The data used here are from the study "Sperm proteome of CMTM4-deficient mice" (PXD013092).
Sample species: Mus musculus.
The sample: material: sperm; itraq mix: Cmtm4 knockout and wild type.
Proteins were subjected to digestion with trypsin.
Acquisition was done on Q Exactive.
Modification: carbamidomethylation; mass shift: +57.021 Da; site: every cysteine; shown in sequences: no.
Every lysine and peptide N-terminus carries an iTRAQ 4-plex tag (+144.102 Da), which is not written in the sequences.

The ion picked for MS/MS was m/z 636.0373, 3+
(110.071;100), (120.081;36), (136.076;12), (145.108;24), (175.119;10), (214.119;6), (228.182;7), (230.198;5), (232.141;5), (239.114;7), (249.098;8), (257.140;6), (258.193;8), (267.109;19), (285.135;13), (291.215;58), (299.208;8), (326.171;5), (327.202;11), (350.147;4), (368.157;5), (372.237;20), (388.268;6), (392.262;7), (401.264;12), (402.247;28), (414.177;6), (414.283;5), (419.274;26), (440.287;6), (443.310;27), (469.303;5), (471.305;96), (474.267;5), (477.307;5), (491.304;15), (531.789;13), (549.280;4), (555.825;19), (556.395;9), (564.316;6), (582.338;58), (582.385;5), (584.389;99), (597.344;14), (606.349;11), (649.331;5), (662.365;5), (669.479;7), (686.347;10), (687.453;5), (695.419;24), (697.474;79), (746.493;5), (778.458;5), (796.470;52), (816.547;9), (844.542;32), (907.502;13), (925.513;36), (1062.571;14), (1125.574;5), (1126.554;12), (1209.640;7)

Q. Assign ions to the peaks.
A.
291.215,y1
419.274,y2
582.338,y3
695.419,y4
796.470,y5
925.513,y6
1062.571,y7
531.789,y7²⁺
1209.640,y8
258.193,b1
372.237,b3
471.305,b4
584.389,b5
697.474,b6
844.542,b7
491.304,b8²⁺
555.825,b9²⁺
606.349,b10²⁺
401.264,y2-H2O
402.247,y2-NH3
778.458,y5-H2O
907.502,y6-H2O
597.344,b10-H2O²⁺
230.198,a1
443.310,a4
556.395,a5
669.479,a6
816.547,a7
214.119,GGV internal
239.114,HE-CO internal
249.098,HE-H2O internal
257.140,FH-CO internal
267.109,HE internal
285.135,FH internal
327.202,GGVI internal
350.147,HET-H2O internal
368.157,HET internal
414.177,FHE internal
110.071,Imm-H
120.081,Imm-F
136.076,Imm-Y
145.108,intact tag

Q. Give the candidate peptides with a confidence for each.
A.
  IGGVILFHETLYQK (almost certain)